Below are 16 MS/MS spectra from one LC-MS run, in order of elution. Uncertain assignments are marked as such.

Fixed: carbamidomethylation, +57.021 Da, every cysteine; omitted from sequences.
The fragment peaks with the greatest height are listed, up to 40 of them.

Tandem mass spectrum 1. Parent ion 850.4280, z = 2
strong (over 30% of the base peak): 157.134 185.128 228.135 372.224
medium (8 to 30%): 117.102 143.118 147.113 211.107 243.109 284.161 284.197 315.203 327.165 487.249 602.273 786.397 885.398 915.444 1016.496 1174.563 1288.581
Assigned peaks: 147.11: y1 | 157.13: a2 | 185.13: b2 | 228.14: int(VQ) | 243.11: int(QN) | 284.20: b3 | 315.20: y3 | 372.22: y4 | 487.25: y5 | 602.27: y6 | 786.40: y8 | 915.44: y9 | 1016.50: y10 | 1174.56: y12 | 1288.58: y13
First choice: LAVQNGTTEALDDGPAK
Estimated confidence: firm, 99%
Alternative assignments: none in contention
Modified residues: none | Bonds covered: 12 of 16

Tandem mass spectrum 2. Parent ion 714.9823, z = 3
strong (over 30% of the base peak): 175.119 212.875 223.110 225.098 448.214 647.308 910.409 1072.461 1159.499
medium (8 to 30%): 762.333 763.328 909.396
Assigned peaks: 175.12: y1 | 225.10: b2 | 448.21: y4 | 647.31: y6 | 762.33: y7 | 909.40: y8 | 1072.46: y9 | 1159.50: y10
First choice: SHSEASGQSLSYFDQASGER
Estimated confidence: good, 90%
Alternative assignments: none in contention
Modified residues: none | Bonds covered: 8 of 19

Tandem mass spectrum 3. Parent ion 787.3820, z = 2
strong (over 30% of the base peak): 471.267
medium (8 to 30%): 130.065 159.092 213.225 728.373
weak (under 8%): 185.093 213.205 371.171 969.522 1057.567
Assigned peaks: 159.09: imm. W | 371.17: b3-H2O | 471.27: y5 | 728.37: y8 | 969.52: y11
First choice: WTTESAAVAADPAAGR
Estimated confidence: tentative, 60%
Alternative assignments: none in contention

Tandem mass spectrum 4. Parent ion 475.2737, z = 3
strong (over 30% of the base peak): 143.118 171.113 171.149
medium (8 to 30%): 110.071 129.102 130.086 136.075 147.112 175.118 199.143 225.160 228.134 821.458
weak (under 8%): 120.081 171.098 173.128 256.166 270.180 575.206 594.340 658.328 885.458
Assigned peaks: 110.07: imm. H | 129.10: y1-H2O | 130.09: y1-NH3 | 143.12: a2 | 147.11: y1 | 171.11: b2 | 171.15: int(VV-CO) | 199.14: int(VV) | 228.13: int(GLG) | 256.17: int(VVG) | 270.18: b3 | 658.33: y6 | 821.46: y9-CH4SO | 885.46: y9
First choice: VAVVGLGGLGHM[Oxidation]AVK
Estimated confidence: good, 90%
Alternative assignments: none in contention
Modified residues: oxidation on M12 | Bonds covered: 5 of 14

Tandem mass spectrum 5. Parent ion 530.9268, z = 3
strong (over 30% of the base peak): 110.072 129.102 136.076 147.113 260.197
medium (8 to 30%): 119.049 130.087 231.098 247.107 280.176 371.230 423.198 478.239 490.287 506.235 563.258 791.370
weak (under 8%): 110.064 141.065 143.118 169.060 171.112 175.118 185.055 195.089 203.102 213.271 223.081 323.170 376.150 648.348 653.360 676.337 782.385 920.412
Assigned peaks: 110.07: imm. H | 129.10: y1-H2O | 130.09: y1-NH3 | 136.08: imm. Y | 143.12: int(GI-CO) | 147.11: y1 | 169.06: b2-H2O | 171.11: int(GI) | 195.09: int(HG) | 203.10: int(TE-CO) | 231.10: int(TE) | 260.20: y2 | 371.23: y3-H2O | 423.20: int(HGID) | 490.29: y4 | 506.24: b5-H2O | 563.26: b6-H2O | 676.34: b7-H2O | 791.37: b8-H2O | 920.41: b9-H2O
First choice: EGSLHGIDEYTELK
Estimated confidence: good, 90%
Alternative assignments: none in contention
Modified residues: none | Bonds covered: 3 of 13

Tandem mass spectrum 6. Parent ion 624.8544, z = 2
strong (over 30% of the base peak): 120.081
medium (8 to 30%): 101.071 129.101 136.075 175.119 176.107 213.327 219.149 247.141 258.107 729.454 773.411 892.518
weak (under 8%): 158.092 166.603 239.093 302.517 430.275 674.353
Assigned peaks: 136.08: imm. Y | 158.09: y1-NH3 | 175.12: y1 | 258.11: b3 | 729.45: y6 | 892.52: y7
First choice: ADAVYAELLKR
Estimated confidence: good, 90%
Alternative assignments: none in contention
Modified residues: none | Bonds covered: 4 of 10

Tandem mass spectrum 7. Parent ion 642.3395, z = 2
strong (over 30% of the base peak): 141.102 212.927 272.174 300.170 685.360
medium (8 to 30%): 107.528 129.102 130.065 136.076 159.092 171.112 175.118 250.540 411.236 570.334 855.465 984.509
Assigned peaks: 159.09: imm. W | 171.11: int(AV) | 175.12: y1 | 272.17: a2 | 300.17: b2 | 411.24: y4-NH3 | 570.33: y6 | 685.36: y7 | 855.47: y9 | 984.51: y10
First choice: IWEAVDAAPGVR
Estimated confidence: good, 90%
Alternative assignments: none in contention
Modified residues: none | Bonds covered: 5 of 11

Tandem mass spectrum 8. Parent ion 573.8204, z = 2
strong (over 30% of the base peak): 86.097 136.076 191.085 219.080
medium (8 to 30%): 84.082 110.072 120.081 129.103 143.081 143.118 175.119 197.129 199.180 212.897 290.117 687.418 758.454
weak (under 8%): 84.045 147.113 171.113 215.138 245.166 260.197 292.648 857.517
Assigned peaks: 86.10: imm. L/I | 143.08: int(AA) | 143.12: int(AV-CO) | 171.11: int(AV) | 175.12: y1 | 191.09: a2 | 197.13: int(TL-H2O) | 215.14: int(TL) | 219.08: b2 | 290.12: b3 | 687.42: y7 | 758.45: y8 | 857.52: y9
First choice: SMAVAATLLGGR
Estimated confidence: good, 90%
Alternative assignments: none in contention
Modified residues: none | Bonds covered: 5 of 11

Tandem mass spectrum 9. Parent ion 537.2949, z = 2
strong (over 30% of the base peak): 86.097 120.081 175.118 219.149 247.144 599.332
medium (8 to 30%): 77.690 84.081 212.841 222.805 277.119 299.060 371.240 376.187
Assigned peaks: 120.08: imm. F | 175.12: y1 | 219.15: a2 | 247.14: b2 | 277.12: int(FE) | 371.24: y3 | 376.19: b3 | 599.33: y5
First choice: VFEVPMPVR
Estimated confidence: firm, 99%
Alternative assignments: none in contention
Modified residues: none | Bonds covered: 5 of 8

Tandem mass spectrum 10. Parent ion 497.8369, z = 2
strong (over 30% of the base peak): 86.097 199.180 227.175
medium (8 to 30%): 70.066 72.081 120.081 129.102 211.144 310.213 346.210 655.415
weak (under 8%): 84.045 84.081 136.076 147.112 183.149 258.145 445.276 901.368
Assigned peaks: 70.07: imm. P | 72.08: imm. V | 84.05: imm. Q-NH3 | 84.08: imm. K-NH3 | 86.10: imm. L/I | 129.10: y1-H2O | 147.11: y1 | 183.15: int(IP-CO) | 199.18: a2 | 211.14: int(IP) | 227.18: b2 | 258.15: y2-NH3 | 310.21: int(PLV) | 346.21: y3 | 445.28: y4 | 655.42: y6
First choice: LLIPLVAQK
Estimated confidence: firm, 99%
Alternative assignments: none in contention
Modified residues: none | Bonds covered: 5 of 8

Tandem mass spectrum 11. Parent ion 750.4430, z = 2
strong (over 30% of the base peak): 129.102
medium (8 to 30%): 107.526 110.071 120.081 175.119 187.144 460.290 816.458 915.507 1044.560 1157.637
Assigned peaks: 175.12: y1 | 187.14: a2 | 460.29: y4 | 816.46: y7 | 1044.56: y9 | 1157.64: y10
First choice: TLKLEVLQDALTR
Estimated confidence: good, 90%
Alternative assignments: none in contention
Modified residues: none | Bonds covered: 5 of 12

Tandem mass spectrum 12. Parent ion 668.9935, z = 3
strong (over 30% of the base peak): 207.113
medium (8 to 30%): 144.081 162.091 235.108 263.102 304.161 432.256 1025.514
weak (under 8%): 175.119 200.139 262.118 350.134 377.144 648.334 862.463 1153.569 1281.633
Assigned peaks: 207.11: a2 | 235.11: b2 | 262.12: int(FN) | 263.10: int(FD) | 350.13: b3 | 377.14: int(DFN) | 432.26: y3 | 648.33: y5 | 862.46: y7 | 1025.51: y8 | 1153.57: y9 | 1281.63: y10
First choice: SFDFNLQQYTITDERK
Estimated confidence: firm, 99%
Alternative assignments: none in contention
Modified residues: none | Bonds covered: 8 of 15

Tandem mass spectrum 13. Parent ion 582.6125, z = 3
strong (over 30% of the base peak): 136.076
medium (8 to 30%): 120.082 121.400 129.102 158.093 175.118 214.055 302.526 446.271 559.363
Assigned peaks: 136.08: imm. Y | 158.09: y1-NH3 | 175.12: y1 | 446.27: y4 | 559.36: y5
First choice: VVSESEYDDYLASLR
Estimated confidence: tentative, 60%
Alternative assignments: none in contention

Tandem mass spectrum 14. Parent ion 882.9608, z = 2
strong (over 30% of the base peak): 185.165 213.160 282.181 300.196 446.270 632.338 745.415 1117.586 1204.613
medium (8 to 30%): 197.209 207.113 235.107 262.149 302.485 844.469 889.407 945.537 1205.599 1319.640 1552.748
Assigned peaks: 185.17: a2 | 207.11: int(SF-CO) | 213.16: b2 | 235.11: int(SF) | 262.15: y2 | 282.18: b3-H2O | 300.20: b3 | 446.27: y4 | 632.34: y6 | 745.42: y7 | 945.54: y9 | 1117.59: y11 | 1204.61: b12 | 1319.64: b13 | 1552.75: y15
First choice: VISFNSGDTVIADAIRS
Estimated confidence: firm, 99%
Alternative assignments: none in contention
Modified residues: none | Bonds covered: 9 of 16

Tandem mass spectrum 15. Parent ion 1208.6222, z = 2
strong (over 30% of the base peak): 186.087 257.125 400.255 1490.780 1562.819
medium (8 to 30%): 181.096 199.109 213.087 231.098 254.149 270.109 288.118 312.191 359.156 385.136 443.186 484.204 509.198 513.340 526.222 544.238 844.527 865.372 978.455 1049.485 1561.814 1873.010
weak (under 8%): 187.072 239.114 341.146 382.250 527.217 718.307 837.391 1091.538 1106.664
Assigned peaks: 181.10: int(TP-H2O) | 186.09: b2 | 187.07: int(GE) | 199.11: int(TP) | 213.09: int(PD) | 231.10: int(ET) | 239.11: b3-H2O | 254.15: int(PGV) | 257.13: b3 | 270.11: int(PDG) | 288.12: int(GET) | 312.19: int(PTI) | 341.15: int(APDG) | 359.16: int(AGET) | 385.14: int(PDGD) | 400.26: y4 | 443.19: b5 | 484.20: int(PDGDV) | 513.34: y5 | 526.22: b6-H2O | 527.22: b6-NH3 | 544.24: b6 | 844.53: y8 | 1106.66: y10 | 1490.78: y14 | 1561.81: y15 | 1562.82: y15 isotope | 1873.01: y18
First choice: NAAGETPTIAPDGDVYAFILPGVK
Estimated confidence: good, 90%
Alternative assignments: none in contention
Modified residues: none | Bonds covered: 10 of 23

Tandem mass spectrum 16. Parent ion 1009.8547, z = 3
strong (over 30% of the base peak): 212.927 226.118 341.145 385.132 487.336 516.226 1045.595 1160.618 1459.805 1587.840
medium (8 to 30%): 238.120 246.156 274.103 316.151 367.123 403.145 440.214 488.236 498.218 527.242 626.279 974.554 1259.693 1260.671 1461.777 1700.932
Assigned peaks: 226.12: int(PQ) | 246.16: y2 | 274.10: int(ASD) | 316.15: int(SDL) | 341.15: int(PQD) | 385.13: b4-H2O | 403.15: b4 | 440.21: int(PQDV) | 487.34: y4 | 488.24: a5 | 498.22: b5-H2O | 516.23: b5 | 626.28: int(PQDVAD) | 974.55: y9 | 1045.60: y10 | 1160.62: y11 | 1259.69: y12 | 1459.81: y14 | 1587.84: y15 | 1700.93: y16
First choice: EASDLVSPQDVADLQSLVDAGTLTDKLAR
Estimated confidence: good, 90%
Alternative assignments: none in contention
Modified residues: none | Bonds covered: 11 of 28

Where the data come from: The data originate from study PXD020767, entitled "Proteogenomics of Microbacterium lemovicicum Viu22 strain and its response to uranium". Organism of origin: Microbacterium sp. LEw-1055. Sample conditions: strain: Viu22. enzyme=trypsin. Tandem mass spectra were obtained on Q Exactive HF.